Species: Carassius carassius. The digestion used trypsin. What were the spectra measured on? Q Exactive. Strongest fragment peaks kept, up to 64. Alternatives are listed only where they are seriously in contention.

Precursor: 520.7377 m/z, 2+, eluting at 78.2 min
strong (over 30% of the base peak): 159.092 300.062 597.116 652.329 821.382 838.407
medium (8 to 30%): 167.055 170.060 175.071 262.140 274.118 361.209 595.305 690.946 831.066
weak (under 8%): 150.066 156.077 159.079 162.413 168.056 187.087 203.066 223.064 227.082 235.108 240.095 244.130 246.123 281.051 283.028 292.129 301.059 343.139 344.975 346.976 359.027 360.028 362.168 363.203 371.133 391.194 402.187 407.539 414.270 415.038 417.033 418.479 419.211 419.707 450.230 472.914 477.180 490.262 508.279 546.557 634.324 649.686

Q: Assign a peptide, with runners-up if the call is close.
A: DSWGSFVDK
Certainty: 99%
Next best: n/a

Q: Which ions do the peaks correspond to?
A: 159.09 = W immonium; 175.07 = a2; 203.07 = b2; 235.11 = int SF; 244.13 = y2-H2O; 246.12 = int SW-CO; 262.14 = y2; 274.12 = int SW; 292.13 = int GSF; 361.21 = y3; 362.17 = int FVD; 371.13 = b3-H2O; 391.19 = int GSFV; 419.71 = y7(2+); 490.26 = y4-H2O; 508.28 = y4; 595.31 = y5; 634.32 = y6-H2O; 652.33 = y6; 821.38 = y7-NH3; 838.41 = y7

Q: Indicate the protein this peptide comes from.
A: Atlastin-1 (atl1, A0A6P6L6X4, Carassius auratus), residues 9 to 17 (not unique: other genes encoding it, 1).